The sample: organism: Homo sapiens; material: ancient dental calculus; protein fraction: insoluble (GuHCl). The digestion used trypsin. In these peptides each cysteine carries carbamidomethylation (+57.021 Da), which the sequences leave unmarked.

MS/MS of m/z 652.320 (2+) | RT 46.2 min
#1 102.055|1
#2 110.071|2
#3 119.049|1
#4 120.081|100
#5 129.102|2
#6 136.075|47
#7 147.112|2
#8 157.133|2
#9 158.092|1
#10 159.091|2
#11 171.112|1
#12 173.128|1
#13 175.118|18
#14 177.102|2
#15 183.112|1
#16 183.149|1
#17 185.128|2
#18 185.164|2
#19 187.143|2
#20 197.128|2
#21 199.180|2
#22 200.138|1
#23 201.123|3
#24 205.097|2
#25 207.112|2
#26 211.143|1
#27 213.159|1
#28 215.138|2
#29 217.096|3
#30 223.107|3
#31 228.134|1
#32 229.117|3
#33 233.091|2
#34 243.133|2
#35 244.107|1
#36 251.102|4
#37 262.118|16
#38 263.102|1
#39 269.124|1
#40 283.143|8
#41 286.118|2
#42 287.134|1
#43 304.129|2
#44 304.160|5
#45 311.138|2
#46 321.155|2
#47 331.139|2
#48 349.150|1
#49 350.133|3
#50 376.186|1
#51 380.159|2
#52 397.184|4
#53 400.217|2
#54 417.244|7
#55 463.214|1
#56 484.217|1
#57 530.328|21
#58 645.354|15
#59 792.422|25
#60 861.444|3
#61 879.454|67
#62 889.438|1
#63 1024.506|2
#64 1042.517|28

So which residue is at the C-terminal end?
That is arginine (R).

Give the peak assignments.
175.118 is y1 +R; 304.160 is y2 +E; 417.244 is y3 +L; 530.328 is y4 +L; 645.354 is y5 +D; 792.422 is y6 +F; 879.454 is y7 +S; 1042.517 is y8 +Y; 262.118 is b3 +GGF; 158.092 is y1-17; 287.134 is y2-17; 400.217 is y3-17; 861.444 is y7-18; 1024.506 is y8-18; 244.107 is b3-18; 177.102 is internal GF-28; 201.123 is internal DL-28; 205.097 is internal GF; 215.138 is internal LE-28; 223.107 is internal YS-28; 229.117 is internal DL; 233.091 is internal YS-18; 243.133 is internal LE; 251.102 is internal YS; 263.102 is internal FD; 283.143 is internal FY-28; 311.138 is internal FY; 350.133 is internal SFD; 376.186 is internal FDL; 463.214 is internal SFDL; 102.055 is imm E; 120.081 is imm F; 136.075 is imm Y

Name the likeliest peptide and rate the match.
- GGFYSFDLLER (prob. 99%)

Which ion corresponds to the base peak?
Peak m/z 120.081 -> imm F: the immonium ion of phenylalanine.